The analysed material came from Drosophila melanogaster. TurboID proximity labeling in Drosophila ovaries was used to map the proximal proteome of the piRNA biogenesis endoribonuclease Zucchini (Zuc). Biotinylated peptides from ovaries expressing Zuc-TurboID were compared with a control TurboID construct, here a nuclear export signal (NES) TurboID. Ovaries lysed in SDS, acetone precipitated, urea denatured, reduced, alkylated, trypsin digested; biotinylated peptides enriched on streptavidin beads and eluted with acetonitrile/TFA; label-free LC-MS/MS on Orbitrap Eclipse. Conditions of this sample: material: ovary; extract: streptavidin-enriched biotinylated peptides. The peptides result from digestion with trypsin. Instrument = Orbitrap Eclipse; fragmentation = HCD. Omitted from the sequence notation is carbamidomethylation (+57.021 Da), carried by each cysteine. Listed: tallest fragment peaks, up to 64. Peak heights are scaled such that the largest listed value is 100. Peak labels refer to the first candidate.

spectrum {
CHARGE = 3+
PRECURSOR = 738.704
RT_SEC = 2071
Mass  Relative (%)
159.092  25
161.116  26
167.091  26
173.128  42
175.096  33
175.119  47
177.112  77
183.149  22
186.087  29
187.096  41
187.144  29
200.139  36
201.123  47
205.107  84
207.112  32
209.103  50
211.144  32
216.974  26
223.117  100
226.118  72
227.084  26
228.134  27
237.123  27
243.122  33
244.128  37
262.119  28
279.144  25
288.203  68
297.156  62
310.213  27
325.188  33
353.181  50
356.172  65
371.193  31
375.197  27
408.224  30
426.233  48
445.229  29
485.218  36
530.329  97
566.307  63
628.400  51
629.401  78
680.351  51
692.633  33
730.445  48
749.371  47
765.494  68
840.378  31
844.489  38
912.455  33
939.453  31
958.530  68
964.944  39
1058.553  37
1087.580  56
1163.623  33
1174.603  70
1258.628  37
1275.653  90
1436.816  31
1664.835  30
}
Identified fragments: 175.119: y1 +R; 288.203: y2 +I; 530.329: y4 +IE; 629.401: y5 +V; 730.445: y6 +T; 844.489: y7 +N; 958.530: y8 +N; 1087.580: y9 +E; 1174.603: y10 +S; 1275.653: y11 +T; 209.103: b2 +AH; 356.172: b3 +F; 566.307: b5 +PI; 680.351: b6 +N; 840.378: b7 +C; 939.453: b8 +V; 1258.628: y11-NH3; 325.188: PIN internal; 485.218: PINC internal
Match: AHFPINCVTSENNTVIEIR [99%]
Mods: only the fixed ones
Calculated monoisotopic mass: 2213.0899 Da
Backbone bonds with an ion: 15 of 18
From protein: Large ribosomal subunit protein uL6 (RpL9, P50882)
Location: 95-113
Protein's organism: Drosophila melanogaster
Neutral mass: 2213.090 Da
Specificity: one end was not made by the enzyme
Stretches of unproven order: A1-H2, P4-I5, I16-E17